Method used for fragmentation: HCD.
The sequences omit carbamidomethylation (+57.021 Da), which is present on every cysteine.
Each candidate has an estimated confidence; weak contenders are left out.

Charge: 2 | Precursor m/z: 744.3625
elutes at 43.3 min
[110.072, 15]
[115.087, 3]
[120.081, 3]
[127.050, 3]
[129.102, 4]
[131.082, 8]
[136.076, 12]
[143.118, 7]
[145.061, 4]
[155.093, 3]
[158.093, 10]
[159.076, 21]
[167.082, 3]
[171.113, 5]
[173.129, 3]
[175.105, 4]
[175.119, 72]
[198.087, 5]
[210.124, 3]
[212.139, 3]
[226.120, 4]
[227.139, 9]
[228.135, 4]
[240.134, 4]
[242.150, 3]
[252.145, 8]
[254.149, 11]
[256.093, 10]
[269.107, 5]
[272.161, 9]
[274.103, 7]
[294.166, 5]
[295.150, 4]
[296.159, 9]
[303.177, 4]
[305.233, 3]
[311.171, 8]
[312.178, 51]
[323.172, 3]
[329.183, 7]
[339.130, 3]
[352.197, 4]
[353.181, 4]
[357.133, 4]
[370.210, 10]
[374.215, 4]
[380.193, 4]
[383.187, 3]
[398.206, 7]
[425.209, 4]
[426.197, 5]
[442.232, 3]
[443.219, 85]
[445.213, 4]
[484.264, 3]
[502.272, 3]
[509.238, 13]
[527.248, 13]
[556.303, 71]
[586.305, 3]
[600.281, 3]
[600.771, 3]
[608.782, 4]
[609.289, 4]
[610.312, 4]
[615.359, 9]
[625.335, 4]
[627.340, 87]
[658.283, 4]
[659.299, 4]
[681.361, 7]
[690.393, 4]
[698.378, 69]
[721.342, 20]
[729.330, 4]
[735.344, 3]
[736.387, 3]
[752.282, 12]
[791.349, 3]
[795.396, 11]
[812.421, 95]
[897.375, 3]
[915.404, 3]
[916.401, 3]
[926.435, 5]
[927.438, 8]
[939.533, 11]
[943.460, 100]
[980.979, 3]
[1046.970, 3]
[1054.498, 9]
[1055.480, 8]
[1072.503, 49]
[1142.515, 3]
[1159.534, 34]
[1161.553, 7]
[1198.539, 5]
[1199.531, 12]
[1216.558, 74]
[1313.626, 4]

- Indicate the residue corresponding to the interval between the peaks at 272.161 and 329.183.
  The separation is 57.022, consistent with glycine (G) at residue mass 57.021.

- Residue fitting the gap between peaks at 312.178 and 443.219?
  Gap: 131.041 | Match: methionine (M) | Residue mass: 131.040

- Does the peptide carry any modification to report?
  The answer is no.

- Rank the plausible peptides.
  TGLGSEMNAALMHR, confident

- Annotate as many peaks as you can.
  110.072: imm. H
127.050: internal-GS-H2O
131.082: a2
143.118: internal-GL-CO
145.061: internal-GS
158.093: y1-NH3
159.076: b2
171.113: internal-GL
175.119: y1
228.135: internal-GLG
254.149: b3-H2O
256.093: internal-GSE-H2O
269.107: internal-MH
272.161: b3
274.103: internal-GSE
294.166: y2-H2O
295.150: y2-NH3
311.171: b4-H2O
312.178: y2
329.183: b4
370.210: internal-NAAL
398.206: b5-H2O
425.209: y3-H2O
426.197: y3-NH3
443.219: y3
527.248: b6-H2O
556.303: y4
608.782: y11²⁺
609.289: y11²⁺ M+1
610.312: y5-NH3
627.340: y5
658.283: b7-H2O
698.378: y6
795.396: y7-NH3
812.421: y7
926.435: y8-NH3
943.460: y8
1054.498: y9-H2O
1055.480: y9-NH3
1072.503: y9
1142.515: y10-NH3
1159.534: y10
1198.539: y11-H2O
1199.531: y11-NH3
1216.558: y11